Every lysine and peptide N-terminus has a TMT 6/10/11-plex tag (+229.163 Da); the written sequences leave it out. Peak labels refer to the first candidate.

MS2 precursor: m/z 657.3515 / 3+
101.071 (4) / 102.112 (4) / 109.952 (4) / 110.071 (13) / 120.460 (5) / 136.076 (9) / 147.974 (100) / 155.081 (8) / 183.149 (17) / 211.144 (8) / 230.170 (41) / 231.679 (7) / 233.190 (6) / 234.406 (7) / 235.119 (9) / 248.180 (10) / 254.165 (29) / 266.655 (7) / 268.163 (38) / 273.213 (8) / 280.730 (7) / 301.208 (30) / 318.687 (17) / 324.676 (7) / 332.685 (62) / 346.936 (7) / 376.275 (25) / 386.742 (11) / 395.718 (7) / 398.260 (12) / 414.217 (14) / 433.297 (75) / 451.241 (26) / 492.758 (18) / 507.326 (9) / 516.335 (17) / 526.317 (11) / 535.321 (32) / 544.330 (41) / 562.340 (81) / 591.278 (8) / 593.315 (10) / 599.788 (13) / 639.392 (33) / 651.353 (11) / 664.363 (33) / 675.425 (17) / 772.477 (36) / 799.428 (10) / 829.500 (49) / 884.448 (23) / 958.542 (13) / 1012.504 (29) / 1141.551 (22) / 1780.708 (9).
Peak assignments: 376.275 = y1 +K | 433.297 = y2 +G | 562.340 = y3 +E | 675.425 = y4 +I | 772.477 = y5 +P | 386.742 = y5(2+) | 829.500 = y6 +G | 958.542 = y7 +E | 301.208 = b1 +A | 398.260 = b2 +P | 535.321 = b3 +H | 268.163 = b3(2+) | 664.363 = b4 +E | 332.685 = b4(2+) | 414.217 = b5(2+) +Y | 884.448 = b6 +G | 1012.504 = b7 +Q | 1141.551 = b8 +E | 599.788 = b9(2+) +G | 544.330 = y3-H2O | 591.278 = b9-NH3(2+) | 273.213 = a1 | 507.326 = a3 | 651.353 = precursor-H2O(3+) | 155.081 = internal GP | 183.149 = internal PI-CO | 211.144 = internal PI | 235.119 = internal PH | 101.071 = Imm-Q | 110.071 = Imm-H | 136.076 = Imm-Y | 230.170 = whole tag
Candidate peptides:
1) APHEYGQEGPIEGK	confident, 99%
Error: +0.8 ppm; Explained intensity: 69%; From protein: Nuclear factor NF-kappa-B p105 subunit (NFKB1, Q6F3J0); Protein positions: 958-971

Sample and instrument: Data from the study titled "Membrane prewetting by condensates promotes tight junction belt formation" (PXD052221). Organism of origin: Canis lupus familiaris. Sample details: strain: MDCK-II. enzyme=trypsin. The peptides were measured on Orbitrap Fusion Lumos.